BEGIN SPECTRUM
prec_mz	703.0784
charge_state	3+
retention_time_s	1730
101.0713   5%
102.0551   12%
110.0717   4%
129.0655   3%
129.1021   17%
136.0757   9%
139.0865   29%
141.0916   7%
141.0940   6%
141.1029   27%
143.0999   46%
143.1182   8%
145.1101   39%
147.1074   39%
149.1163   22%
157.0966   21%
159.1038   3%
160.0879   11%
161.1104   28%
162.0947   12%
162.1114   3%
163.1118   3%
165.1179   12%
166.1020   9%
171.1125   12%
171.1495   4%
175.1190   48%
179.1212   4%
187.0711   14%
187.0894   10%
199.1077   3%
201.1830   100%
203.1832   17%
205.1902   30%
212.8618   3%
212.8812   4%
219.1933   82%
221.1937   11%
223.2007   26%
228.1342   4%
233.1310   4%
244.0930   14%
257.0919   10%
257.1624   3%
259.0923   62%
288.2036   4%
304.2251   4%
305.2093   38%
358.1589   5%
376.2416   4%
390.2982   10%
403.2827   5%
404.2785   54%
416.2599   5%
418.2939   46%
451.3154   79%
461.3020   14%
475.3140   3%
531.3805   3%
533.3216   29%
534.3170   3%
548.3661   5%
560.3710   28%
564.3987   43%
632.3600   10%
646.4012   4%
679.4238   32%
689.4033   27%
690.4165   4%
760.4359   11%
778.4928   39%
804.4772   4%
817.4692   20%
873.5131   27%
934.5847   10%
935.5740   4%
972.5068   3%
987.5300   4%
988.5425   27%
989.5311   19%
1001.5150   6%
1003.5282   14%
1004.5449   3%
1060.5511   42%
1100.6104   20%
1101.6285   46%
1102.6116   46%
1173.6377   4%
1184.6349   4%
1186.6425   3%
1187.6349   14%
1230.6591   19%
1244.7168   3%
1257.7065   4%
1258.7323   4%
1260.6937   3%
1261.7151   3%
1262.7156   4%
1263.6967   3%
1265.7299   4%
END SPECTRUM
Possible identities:
  (itraq8)-VGVEQGEGLGVVDLK(itraq8): 99%
PTMs: an iTRAQ 8-plex tag on the N-terminus and an iTRAQ 8-plex tag on K15 | Molecular formula: C79[13C]14H159N23[15N]2O29 | Precursor error: -0.6 ppm | Backbone bonds with an ion: 13 of 14 | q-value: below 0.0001 | From protein: Fumarylacetoacetate hydrolase domain containing 2A (A0A3Q1FR34) | Position in protein: 51-65 | Measured neutral mass: 2106.213 Da
What each peak is: y_1 451.3154 | b_1 404.2785 | y_2 564.3987 | b_8 1060.5511 | y_4 778.4928 | whole tag 305.2093 | y_3 679.4238 | b_3 560.3710 | b_4 689.4033 | b_5 817.4692 | b_10 1230.6591 | int GEG 244.0930 | b_7 1003.5282 | b_2 461.3020 | immonium E 102.0551 | y_6 934.5847 | immonium Q 101.0713 | b_9 1173.6377 | int GLG 228.1342

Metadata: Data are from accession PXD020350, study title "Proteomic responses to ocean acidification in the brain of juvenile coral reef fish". Taxonomy: Acanthochromis polyacanthus. Conditions of this sample: material: whole brain; time: juvenile, 5 weeks old; extract: protein, tryptic peptides, SCX fractionated; mixed channels: control and elevated CO2 (short-term, long-term, inter-generational) for sensitive and tolerant parental phenotypes. Digested with trypsin. Spectrometer: Q Exactive HF.